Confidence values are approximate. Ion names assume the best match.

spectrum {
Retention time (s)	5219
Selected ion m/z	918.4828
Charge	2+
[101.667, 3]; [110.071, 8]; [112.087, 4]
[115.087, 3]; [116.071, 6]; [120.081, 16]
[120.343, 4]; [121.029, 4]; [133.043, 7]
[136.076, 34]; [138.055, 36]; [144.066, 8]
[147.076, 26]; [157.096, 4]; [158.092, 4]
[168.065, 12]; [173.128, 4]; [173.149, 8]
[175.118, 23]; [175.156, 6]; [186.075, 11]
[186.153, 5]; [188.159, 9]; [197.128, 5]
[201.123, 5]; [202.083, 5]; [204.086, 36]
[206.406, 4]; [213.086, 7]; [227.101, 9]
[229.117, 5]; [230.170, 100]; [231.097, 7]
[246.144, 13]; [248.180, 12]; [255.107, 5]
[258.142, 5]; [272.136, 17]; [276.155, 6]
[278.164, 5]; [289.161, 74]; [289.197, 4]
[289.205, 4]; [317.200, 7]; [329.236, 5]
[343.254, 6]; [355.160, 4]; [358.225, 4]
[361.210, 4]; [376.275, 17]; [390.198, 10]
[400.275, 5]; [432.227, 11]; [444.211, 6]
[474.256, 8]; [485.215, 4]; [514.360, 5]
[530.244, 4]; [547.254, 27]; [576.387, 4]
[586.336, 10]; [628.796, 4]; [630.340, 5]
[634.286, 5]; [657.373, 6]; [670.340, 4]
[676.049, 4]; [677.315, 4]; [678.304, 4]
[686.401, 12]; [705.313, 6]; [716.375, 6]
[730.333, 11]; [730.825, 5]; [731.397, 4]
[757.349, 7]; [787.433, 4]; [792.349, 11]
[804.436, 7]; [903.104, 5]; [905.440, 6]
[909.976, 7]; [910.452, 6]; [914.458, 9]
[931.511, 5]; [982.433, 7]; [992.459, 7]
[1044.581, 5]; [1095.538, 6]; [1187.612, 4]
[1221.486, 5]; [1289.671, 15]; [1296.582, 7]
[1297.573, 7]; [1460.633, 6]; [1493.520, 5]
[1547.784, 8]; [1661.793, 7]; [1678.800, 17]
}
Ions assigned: 112.087 (imm R-NH3), 158.092 (y1-NH3), 175.118 (y1), 230.170 (intact tag), 272.136 (y2-NH3), 289.161 (y2), 289.205 (a1), 317.200 (b1), 432.227 (b2), 547.254 (b3), 630.340 (y5), 634.286 (b4), 705.313 (b5), 731.397 (y6), 792.349 (b6), 905.440 (b7), 909.976 (parent-NH3^2+), 931.511 (y8), 992.459 (b8), 1044.581 (y9), 1547.784 (b13)
Candidates, best first:
* (+229.16)-SDDSASISLTLLDNR (99%)
PTMs: a TMT 6/10/11-plex tag on the N-terminus | Formula: C73[13C]4H131N20[15N]O30 | Mass error: +1.9 ppm | Backbone bonds with an ion: 12 of 14 | Measured neutral mass: 1834.951 Da | Cleavage: one end was not made by the enzyme | Residues whose order the peaks leave open: L11-D13

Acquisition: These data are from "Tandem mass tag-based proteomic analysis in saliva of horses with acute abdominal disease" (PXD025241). Taxonomy: Equus caballus. Recorded for this sample: material: saliva; mixed conditions: acute abdominal disease and healthy horses with pooled internal standard. For digestion, trypsin was used. The peptides were measured on Q Exactive Plus.